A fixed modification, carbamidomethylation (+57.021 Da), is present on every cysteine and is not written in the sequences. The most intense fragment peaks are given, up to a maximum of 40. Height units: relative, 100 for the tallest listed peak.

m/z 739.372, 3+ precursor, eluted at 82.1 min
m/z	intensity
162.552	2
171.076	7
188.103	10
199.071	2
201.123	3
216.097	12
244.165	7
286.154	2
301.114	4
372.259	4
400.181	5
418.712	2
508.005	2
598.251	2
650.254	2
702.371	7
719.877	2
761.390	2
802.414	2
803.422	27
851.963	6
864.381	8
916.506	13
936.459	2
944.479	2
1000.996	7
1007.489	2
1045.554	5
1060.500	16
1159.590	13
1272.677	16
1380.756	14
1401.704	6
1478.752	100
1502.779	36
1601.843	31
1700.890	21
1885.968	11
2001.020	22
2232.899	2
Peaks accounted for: 244.165 y2 +PK, 372.259 y3 +K, 702.371 y6 +TND, 803.422 y7 +T, 916.506 y8 +I, 1045.554 y9 +E, 1159.590 y10 +N, 1272.677 y11 +L, 1401.704 y12 +E, 1502.779 y13 +T, 1601.843 y14 +V, 1700.890 y15 +V, 1885.968 y17 +GQ, 2001.020 y18 +D, 1000.996 y18++, 216.097 b2 +NT, 199.071 b2-NH3, 598.251 b6-NH3, 188.103 a2, 201.123 internal VT, 301.114 internal DGQ, 400.181 internal DGQV
Top candidate: NTDGQVVTELNEITTNDKPK
Conf.: 0.99
PTMs: none
Calculated monoisotopic mass: 2215.0968 Da
Bond coverage: 14 of 19
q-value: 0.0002
Protein: Transporter (LOC113068700, A0A6P6MKS2)
Order not shown by the fragments: N1-T2, G4-Q5, T15-D17, P19-K20

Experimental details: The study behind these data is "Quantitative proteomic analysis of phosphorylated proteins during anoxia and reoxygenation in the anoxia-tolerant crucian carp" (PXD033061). Biological source: Carassius carassius. The sample: material: brain; extract: phosphopeptides (TiO2 enrichment). Proteolysis: trypsin. Note that the instrument was Q Exactive.